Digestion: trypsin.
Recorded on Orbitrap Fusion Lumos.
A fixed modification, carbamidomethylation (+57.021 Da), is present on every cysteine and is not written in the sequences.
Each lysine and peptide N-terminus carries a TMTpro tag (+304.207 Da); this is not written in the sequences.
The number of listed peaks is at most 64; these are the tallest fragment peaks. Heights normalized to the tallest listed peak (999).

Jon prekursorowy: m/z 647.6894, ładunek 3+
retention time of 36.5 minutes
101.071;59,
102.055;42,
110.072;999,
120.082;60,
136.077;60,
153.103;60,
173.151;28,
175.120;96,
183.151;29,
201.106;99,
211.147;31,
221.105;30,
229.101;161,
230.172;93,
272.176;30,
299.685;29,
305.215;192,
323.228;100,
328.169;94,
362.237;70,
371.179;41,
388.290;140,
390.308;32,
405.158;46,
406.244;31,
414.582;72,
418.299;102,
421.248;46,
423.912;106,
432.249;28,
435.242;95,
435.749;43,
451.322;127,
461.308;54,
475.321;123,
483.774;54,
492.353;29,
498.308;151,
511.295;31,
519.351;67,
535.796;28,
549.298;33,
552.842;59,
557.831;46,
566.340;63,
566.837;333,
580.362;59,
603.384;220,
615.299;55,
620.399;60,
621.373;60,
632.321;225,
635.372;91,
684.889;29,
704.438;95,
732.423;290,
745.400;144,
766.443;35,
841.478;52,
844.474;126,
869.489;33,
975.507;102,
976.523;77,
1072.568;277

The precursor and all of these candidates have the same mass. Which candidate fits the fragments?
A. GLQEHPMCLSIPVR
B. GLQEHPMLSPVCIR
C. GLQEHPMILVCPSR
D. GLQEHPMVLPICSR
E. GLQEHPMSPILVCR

GLQEHPMVLPICSR, listed as D. b and y ions matched in the spectrum: 12 for A, 12 for B, 12 for C, 14 for D and 12 for E.

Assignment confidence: confident
What each peak is: 110.072 is imm H, 732.423 is b4, 1072.568 is y9, 632.321 is y5, 603.384 is b3, 305.215 is intact tag, 229.101 is PM internal, 745.400 is y6, 844.474 is y7, 475.321 is b2, 975.507 is y8, 201.106 is PM-CO internal, 175.120 is y1, 435.242 is b5++, 328.169 is PMV internal, 362.237 is b1, 101.071 is imm Q, 615.299 is y5-NH3, 483.774 is b6++, 405.158 is y3-NH3, 102.055 is imm E, 371.179 is PIC internal, 549.298 is b7++, 869.489 is b5, 211.147 is LP internal, 183.151 is LP-CO internal